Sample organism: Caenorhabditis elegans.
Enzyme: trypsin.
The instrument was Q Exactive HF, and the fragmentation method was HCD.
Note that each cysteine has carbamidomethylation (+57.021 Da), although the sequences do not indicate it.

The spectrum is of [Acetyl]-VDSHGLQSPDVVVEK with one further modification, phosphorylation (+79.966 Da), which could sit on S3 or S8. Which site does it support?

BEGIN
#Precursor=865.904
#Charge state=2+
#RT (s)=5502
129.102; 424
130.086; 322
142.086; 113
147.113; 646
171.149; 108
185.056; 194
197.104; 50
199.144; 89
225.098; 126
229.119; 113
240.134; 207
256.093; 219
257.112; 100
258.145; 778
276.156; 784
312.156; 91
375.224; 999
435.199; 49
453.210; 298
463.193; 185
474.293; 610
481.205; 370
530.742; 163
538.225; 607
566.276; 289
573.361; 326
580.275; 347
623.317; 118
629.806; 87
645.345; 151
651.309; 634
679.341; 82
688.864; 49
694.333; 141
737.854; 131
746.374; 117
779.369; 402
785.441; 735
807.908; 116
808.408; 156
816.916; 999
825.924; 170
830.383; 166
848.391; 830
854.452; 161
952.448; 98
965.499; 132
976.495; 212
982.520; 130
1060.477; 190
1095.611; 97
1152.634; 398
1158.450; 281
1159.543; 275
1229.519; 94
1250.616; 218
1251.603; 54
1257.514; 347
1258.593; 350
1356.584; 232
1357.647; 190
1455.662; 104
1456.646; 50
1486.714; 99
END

Assigned site S8: [Acetyl]-VDSHGLQS[Phospho]PDVVVEK. With the modification on S8 there is a fit to b(5) at 538.225, b(6) at 651.309 and b(7) at 779.369; with it on S3 there is not.

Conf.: confident
Ions assigned: 129.102 (y(1)-H2O), 130.086 (y(1)-NH3), 142.086 (b(1)), 147.113 (y(1)), 171.149 (internal VV-CO), 197.104 (internal SH-CO), 199.144 (internal VV), 225.098 (internal SH), 229.119 (a(2)), 257.112 (b(2)), 258.145 (y(2)-H2O), 276.156 (y(2)), 312.156 (internal PDV), 375.224 (y(3)), 453.210 (a(4)), 463.193 (b(4)-H2O), 474.293 (y(4)), 481.205 (b(4)), 530.742 (b(10)-H3PO4^2+), 538.225 (b(5)), 573.361 (y(5)), 580.275 (b(11)-H3PO4^2+), 623.317 (a(6)), 629.806 (b(12)-H3PO4^2+), 645.345 (y(12)-H3PO4^2+), 651.309 (b(6)), 679.341 (b(13)-H3PO4^2+), 688.864 (y(13)-H3PO4^2+), 694.333 (y(12)^2+), 737.854 (y(13)^2+), 746.374 (y(14)-H3PO4^2+), 779.369 (b(7)), 785.441 (y(7)), 816.916 (p-H3PO4^2+), 848.391 (b(8)-H3PO4), 952.448 (y(8)), 982.520 (y(9)-H3PO4), 1060.477 (b(10)-H3PO4), 1095.611 (y(10)-H3PO4), 1152.634 (y(11)-H3PO4), 1158.450 (b(10)), 1159.543 (b(11)-H3PO4), 1229.519 (a(11)), 1257.514 (b(11)), 1356.584 (b(12)), 1455.662 (b(13)), 1486.714 (b(14)-H3PO4)